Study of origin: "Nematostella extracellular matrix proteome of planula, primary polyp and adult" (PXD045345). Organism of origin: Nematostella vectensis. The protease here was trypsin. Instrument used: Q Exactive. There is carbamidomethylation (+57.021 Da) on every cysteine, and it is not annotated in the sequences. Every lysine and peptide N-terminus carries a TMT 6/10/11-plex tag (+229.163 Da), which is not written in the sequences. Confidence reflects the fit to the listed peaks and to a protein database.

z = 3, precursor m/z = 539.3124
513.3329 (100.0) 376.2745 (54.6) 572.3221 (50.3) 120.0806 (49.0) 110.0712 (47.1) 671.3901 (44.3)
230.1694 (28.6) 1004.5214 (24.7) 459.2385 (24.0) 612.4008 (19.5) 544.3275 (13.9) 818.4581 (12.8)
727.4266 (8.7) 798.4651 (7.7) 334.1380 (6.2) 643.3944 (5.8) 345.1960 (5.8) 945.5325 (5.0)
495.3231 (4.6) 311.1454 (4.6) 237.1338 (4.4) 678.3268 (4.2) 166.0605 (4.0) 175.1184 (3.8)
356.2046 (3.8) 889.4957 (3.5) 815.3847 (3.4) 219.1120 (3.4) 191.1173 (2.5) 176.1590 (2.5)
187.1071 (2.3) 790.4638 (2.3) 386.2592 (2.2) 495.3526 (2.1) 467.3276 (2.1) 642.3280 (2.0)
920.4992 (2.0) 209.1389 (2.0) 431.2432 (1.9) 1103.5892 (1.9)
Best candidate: DNLVFADVHK
ID confidence: 99%
Not ruled out: nothing close
PTMs: only the fixed ones
Monoisotopic mass: 1614.9135 Da
Precursor error: +1.1 ppm
Intensity explained: 93%
Bonds covered: 9 of 9
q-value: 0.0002
Protein's organism: Nematostella vectensis
Fragment ions:
376.2745	y1
513.3329	y2
612.4008	y3
727.4266	y4
798.4651	y5
945.5325	y6
345.1960	b1
459.2385	b2
572.3221	b3
671.3901	b4
818.4581	b5
889.4957	b6
1004.5214	b7
1103.5892	b8
495.3231	y2-H2O
431.2432	a2
544.3275	a3
643.3944	a4
790.4638	a5
191.1173	FA-CO internal
209.1389	VH-CO internal
219.1120	FA internal
237.1338	VH internal
334.1380	FAD internal
110.0712	immonium H
120.0806	immonium F
230.1694	tag ion